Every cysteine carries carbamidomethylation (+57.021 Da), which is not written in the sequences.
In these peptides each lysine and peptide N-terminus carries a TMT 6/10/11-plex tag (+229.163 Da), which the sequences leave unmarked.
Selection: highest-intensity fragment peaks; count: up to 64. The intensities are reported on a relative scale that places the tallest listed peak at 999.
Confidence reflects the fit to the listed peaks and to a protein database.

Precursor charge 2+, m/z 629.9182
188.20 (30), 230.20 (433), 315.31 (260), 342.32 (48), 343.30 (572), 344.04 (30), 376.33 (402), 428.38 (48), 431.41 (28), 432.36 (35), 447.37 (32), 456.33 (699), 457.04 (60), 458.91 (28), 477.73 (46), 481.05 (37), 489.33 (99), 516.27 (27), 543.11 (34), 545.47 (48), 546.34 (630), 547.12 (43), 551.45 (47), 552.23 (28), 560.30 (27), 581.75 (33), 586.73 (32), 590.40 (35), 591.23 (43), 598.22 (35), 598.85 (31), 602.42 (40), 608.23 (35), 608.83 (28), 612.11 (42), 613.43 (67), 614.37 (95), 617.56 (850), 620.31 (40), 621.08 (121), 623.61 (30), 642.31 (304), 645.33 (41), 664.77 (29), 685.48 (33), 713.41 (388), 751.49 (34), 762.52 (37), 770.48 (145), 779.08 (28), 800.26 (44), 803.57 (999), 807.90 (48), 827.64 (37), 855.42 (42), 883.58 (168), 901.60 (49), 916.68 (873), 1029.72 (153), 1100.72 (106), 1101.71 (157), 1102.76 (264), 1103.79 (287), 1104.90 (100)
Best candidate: ILWAGIK [99%]
Modified residues: only the fixed ones; Share of listed intensity explained: 69%; Bond coverage: 6 of 6; Protein match: Isocitrate dehydrogenase [NADP] (PAPYR_1538, A0ABQ8USP9)
What each peak is: y5 = 803.57 | y6 = 916.68 | y4 = 617.56 | b2 = 456.33 | y3 = 546.34 | b1 = 343.30 | y1 = 376.33 | b4 = 713.41 | b3 = 642.31 | a1 = 315.31 | b6 = 883.58 | b5 = 770.48 | parent-18^2+ = 621.08 | y2 = 489.33 | a3 = 614.37 | a2 = 428.38 | a4 = 685.48 | y6^2+ = 458.91

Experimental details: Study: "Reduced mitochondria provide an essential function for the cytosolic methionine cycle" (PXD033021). The sample comes from Paratrimastix pyriformis. The proteins were cleaved with trypsin. MS instrument: Orbitrap Fusion | fragmentation: CID. Fragment tolerance: 0.5 m/z.